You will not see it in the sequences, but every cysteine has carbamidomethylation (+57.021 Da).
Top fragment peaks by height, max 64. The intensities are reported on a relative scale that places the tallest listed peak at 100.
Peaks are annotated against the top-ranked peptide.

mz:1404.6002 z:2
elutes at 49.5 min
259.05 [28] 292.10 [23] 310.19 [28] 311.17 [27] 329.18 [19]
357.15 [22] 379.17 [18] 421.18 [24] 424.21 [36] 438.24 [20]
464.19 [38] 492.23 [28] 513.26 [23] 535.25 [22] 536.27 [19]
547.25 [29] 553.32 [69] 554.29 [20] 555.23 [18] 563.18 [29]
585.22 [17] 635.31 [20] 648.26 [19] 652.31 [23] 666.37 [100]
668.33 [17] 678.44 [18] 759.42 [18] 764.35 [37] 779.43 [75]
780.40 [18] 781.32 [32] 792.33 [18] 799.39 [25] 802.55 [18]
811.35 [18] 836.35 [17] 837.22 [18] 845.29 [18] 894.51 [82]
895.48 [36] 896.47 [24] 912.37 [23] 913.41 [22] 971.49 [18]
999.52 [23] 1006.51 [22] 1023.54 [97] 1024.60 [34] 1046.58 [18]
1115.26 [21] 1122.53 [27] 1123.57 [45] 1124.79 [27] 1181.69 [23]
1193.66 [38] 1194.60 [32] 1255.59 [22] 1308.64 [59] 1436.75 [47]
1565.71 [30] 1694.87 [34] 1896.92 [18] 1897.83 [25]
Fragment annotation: y(2) 310.19, y(3) 424.21, y(4) 553.32, y(5) 666.37, y(6) 779.43, y(7) 894.51, y(8) 1023.54, y(9) 1122.53, y(10) 1193.66, y(11) 1308.64, y(12) 1436.75, y(13) 1565.71, y(14) 1694.87, y(16) 1896.92, b(3) 329.18, b(4) 492.23, b(5) 652.31, b(6) 781.32, b(7) 912.37, b(8) 999.52, y(2)-H2O 292.10, y(4)-H2O 535.25, y(5)-H2O 648.26, y(8)-NH3 1006.51, b(5)-NH3 635.31, b(6)-NH3 764.35, a(4) 464.19, a(8) 971.49, y(4) isotope 554.29, y(6) isotope 780.40, y(7) isotope 895.48, y(8) isotope 1024.60, y(10) isotope 1194.60
Possible identities: {"LTNYCEMSDEEQDAVEDLLENYK": "99%"}
Formula: C117H178N28O48S2; Theoretical neutral mass: 2807.1790 Da; Precursor mass error: +2.4 ppm; Share of listed intensity explained: 64%; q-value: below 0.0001; Species: Nitrosopumilus maritimus; Neutral mass: 2807.186 Da

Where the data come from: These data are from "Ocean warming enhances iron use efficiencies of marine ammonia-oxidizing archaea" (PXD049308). The sample comes from Nitrosopumilus maritimus SCM1. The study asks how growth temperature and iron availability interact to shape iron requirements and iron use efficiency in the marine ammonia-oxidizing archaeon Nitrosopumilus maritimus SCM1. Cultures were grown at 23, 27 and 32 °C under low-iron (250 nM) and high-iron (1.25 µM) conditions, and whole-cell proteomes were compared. Cleaved with trypsin. Acquisition instrument: Orbitrap Fusion. Fragments were measured at unit resolution, so match them within 0.5 m/z.